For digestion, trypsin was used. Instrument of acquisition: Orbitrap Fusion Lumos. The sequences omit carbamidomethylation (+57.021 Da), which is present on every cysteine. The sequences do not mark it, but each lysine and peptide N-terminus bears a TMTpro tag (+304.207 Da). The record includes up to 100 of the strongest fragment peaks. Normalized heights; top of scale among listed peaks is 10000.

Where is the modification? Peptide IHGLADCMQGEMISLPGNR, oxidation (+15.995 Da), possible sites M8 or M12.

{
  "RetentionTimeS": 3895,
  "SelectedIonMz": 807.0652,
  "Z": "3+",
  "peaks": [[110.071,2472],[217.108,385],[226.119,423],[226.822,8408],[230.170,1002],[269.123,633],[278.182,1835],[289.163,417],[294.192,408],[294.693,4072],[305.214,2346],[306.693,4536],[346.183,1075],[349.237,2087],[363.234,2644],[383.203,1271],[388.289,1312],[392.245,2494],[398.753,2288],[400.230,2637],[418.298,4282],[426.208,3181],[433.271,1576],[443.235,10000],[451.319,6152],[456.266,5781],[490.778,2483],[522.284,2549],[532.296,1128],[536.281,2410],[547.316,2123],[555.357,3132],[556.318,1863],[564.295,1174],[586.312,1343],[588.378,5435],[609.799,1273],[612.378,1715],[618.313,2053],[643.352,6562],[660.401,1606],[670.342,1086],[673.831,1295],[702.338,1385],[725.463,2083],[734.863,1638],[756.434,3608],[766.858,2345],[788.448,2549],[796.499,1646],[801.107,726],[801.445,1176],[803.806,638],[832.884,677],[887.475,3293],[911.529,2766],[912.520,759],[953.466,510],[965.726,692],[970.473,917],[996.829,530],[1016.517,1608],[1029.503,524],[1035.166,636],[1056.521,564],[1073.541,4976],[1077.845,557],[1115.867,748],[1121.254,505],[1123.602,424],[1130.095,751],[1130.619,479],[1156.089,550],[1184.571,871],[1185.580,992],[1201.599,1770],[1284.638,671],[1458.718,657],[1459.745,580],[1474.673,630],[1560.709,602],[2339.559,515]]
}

Fits M8, not M12: b11^2 at 766.858, y8 at 887.475 and y10 at 1073.541. The modification is located at M8, i.e. IHGLADCM(ox)QGEMISLPGNR.

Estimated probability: 0.99
Fragment matches:
m/z 289.163: y2
m/z 346.183: y3
m/z 443.235: y4
m/z 556.318: y5
m/z 643.352: y6
m/z 756.434: y7
m/z 887.475: y8
m/z 1016.517: y9
m/z 1073.541: y10
m/z 1201.599: y11
m/z 418.298: b1
m/z 555.357: b2
m/z 278.182: b2^2
m/z 612.378: b3
m/z 306.693: b3^2
m/z 725.463: b4
m/z 363.234: b4^2
m/z 796.499: b5
m/z 398.753: b5^2
m/z 911.529: b6
m/z 456.266: b6^2
m/z 536.281: b7^2
m/z 609.799: b8^2
m/z 673.831: b9^2
m/z 702.338: b10^2
m/z 766.858: b11^2
m/z 426.208: y4-17
m/z 1056.521: y10-17
m/z 1184.571: y11-17
m/z 1284.638: y12-64
m/z 269.123: int(PGN)
m/z 110.071: immonium H
m/z 305.214: whole tag
m/z 1185.580: y11-17 M+1